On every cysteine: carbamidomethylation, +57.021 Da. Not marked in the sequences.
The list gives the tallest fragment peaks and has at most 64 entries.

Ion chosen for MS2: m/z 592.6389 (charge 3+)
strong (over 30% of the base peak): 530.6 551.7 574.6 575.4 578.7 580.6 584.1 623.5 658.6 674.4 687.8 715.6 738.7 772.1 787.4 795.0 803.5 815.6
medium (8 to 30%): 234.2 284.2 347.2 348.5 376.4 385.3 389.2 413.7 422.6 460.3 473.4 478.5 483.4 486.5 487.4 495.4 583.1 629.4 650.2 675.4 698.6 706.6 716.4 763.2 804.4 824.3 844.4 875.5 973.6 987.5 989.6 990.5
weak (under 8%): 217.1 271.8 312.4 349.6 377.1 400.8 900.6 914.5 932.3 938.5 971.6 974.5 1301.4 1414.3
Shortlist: {"KVDAQSSAGEEDVLLSK": "98%"}
Modifications: none
Chemical formula: C74H126N20O30
Error: -0.0 ppm
Bonds covered: 12 of 16
Precursor neutral mass: 1774.895 Da
Order taken from the database: V2-Q5, D12-V13
Peak labels: {"217.1": "y2-17", "234.2": "y2", "271.8": "b5^2+", "347.2": "y3", "385.3": "b8-18^2+", "413.7": "b9-18^2+", "422.6": "b9^2+", "460.3": "y4", "487.4": "b10^2+", "495.4": "y9^2+", "530.6": "y10^2+", "551.7": "b11^2+", "574.6": "y11^2+", "629.4": "b6", "658.6": "b13^2+", "674.4": "y6", "675.4": "y6 13C", "706.6": "b14-18^2+", "715.6": "b14^2+", "772.1": "b15^2+", "787.4": "b8", "803.5": "y7", "804.4": "y7 13C", "815.6": "b16^2+", "824.3": "y16^2+", "844.4": "b9", "914.5": "y8-18", "971.6": "y9-18", "973.6": "b10", "974.5": "b10 13C", "989.6": "y9", "990.5": "y9 13C"}

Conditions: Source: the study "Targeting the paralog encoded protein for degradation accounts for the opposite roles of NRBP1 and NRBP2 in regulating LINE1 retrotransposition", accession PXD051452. The sample analysed here came from Homo sapiens. Experimental condition: strain: MCF-7; material: cells; extract: immunoprecipitate, in-gel trypsin digest. The enzyme used for digestion was trypsin. Fragment tolerance: 0.5 m/z.